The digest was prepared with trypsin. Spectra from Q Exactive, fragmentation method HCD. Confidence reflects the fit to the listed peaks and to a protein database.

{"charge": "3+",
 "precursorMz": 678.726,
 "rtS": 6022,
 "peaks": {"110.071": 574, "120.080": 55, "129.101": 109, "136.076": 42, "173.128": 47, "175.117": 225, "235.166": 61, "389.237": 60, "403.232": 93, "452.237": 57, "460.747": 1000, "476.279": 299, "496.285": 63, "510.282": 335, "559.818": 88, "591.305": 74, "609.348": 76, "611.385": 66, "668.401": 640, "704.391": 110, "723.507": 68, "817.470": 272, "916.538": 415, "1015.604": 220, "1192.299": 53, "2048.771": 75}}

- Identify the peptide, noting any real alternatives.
  RLVELGHDVVVLLDSITR
Confidence: 99%

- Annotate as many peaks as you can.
  110.071,imm H
175.117,y1
403.232,b7^2
452.237,b8-NH3^2
460.747,b8^2
476.279,y4
510.282,b9^2
559.818,b10^2
591.305,y5
609.348,b11^2
611.385,b5
668.401,b6
704.391,y6
817.470,y7
916.538,y8
1015.604,y9

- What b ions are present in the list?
  b5, b6, b7, b8, b9, b10 and b11.

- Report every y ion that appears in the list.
  y1, y4, y5, y6, y7, y8 and y9.